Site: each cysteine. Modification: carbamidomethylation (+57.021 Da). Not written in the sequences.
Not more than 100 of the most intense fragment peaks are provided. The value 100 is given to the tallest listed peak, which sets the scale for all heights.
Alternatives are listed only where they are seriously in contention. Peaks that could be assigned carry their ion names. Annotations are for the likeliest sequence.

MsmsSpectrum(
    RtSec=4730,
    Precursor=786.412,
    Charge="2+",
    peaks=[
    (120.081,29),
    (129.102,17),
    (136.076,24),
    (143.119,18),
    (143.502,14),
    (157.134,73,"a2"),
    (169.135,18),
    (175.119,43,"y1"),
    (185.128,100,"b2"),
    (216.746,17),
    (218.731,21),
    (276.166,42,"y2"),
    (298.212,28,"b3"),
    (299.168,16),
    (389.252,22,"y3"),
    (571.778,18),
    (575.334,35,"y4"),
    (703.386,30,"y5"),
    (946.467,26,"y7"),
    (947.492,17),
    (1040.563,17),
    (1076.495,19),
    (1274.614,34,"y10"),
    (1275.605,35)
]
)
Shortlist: {"ALIAQENEQWITR": "99%"}
PTMs: none; Molecular formula: C69H110N20O22; Monoisotopic mass: 1570.8104 Da; Bond coverage: 8 of 12; Observed mass: 1570.809 Da; Order taken from the database: A1-L2, A4-E6, N7-E8

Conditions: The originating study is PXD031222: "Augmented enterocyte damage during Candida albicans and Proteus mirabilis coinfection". Organisms in this study: Candida albicans and Proteus mirabilis HI4320. The proteins underwent trypsin digestion. Instrument for these spectra: Q Exactive HF.